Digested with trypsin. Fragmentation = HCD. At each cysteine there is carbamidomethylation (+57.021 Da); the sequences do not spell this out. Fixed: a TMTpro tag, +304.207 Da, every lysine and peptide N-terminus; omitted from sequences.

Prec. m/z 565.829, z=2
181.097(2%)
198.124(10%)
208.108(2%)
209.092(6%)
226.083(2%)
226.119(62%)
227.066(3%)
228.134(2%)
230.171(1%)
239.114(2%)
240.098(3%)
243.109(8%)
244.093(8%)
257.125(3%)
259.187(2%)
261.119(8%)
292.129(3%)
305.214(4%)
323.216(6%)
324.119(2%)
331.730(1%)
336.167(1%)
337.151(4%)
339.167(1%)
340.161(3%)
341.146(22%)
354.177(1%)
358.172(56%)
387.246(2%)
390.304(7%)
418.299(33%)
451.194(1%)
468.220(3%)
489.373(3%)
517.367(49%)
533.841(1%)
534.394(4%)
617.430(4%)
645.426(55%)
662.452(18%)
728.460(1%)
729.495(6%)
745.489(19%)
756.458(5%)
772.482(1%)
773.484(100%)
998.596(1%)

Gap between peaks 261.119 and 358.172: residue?
Taking the difference yields 97.053, in agreement with proline (P), residue mass 97.053.

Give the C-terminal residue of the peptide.
Asparagine (N).

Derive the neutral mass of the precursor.
The calculation (m/z − 1.00728) × 2 returns 1129.643 Da.

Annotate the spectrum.
261.12: y2; 358.17: y3; 418.30: b1; 517.37: b2; 645.43: b3; 773.48: b4; 998.60: b6; 243.11: y2-H2O; 244.09: y2-NH3; 340.16: y3-H2O; 341.15: y3-NH3; 468.22: y4-H2O; 756.46: b4-NH3; 390.30: a1; 489.37: a2; 617.43: a3; 745.49: a4; 198.12: int(QP-CO); 226.12: int(QP); 228.13: int(VQ); 257.13: int(QQ); 354.18: int(QQP); 305.21: whole tag

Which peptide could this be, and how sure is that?
LVQQPQN
Confidence in the match: secure

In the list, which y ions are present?
y2 and y3.

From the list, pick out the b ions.
b1, b2, b3, b4 and b6.

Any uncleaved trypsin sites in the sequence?
The peptide contains none.